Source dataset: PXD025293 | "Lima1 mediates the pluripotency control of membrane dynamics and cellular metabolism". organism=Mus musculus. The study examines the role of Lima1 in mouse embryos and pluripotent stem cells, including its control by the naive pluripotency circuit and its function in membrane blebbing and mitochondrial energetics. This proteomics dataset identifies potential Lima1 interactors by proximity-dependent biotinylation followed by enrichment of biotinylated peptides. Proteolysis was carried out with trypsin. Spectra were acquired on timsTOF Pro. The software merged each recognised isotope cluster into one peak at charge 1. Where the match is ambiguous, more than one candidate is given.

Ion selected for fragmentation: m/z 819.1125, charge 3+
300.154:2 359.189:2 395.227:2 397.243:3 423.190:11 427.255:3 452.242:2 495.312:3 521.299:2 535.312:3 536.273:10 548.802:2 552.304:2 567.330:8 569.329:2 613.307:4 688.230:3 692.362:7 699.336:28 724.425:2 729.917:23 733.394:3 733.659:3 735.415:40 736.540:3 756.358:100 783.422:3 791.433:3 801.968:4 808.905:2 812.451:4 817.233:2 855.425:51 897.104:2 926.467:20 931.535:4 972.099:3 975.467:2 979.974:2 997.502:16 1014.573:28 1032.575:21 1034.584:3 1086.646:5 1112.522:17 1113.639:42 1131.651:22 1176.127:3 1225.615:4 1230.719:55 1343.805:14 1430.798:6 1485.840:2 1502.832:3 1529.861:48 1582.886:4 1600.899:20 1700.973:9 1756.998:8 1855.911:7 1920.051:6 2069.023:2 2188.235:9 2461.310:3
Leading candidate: ALSHLNVPVTVVLDAAVGYIM(ox)EK
Posterior probability: 99%
Runners-up: none close
Modifications: oxidation on M21 | Calculated monoisotopic mass: 2454.3192 Da | Share of listed intensity explained: 84% | Cleavages seen: 13 of 22 | From protein: Translation initiation factor eIF2B subunit alpha (Eif2b1, Q99LC8) | Taxon: Mus musculus | Neutral mass: 2454.316 Da | Order taken from the database: A1-V7, P8-V9, M21-K23
Ions assigned:
| m/z | ion |
|---|---|
| 300.154 | LDA internal |
| 359.189 | y3-CH4SO |
| 397.243 | VPVT internal |
| 423.190 | y3 |
| 427.255 | VVLD internal |
| 536.273 | y4 |
| 613.307 | y11++ |
| 692.362 | y6-CH4SO |
| 699.336 | y5 |
| 729.917 | b14++ |
| 735.415 | b7 |
| 756.358 | y6 |
| 791.433 | y7-CH4SO |
| 855.425 | y7 |
| 926.467 | y8 |
| 931.535 | b9 |
| 997.502 | y9 |
| 1014.573 | b10-H2O |
| 1032.575 | b10 |
| 1112.522 | y10 |
| 1113.639 | b11-H2O |
| 1131.651 | b11 |
| 1225.615 | y11 |
| 1230.719 | b12 |
| 1343.805 | b13 |
| 1529.861 | b15 |
| 1582.886 | b16-H2O |
| 1600.899 | b16 |
| 1756.998 | b18 |
| 1920.051 | b19 |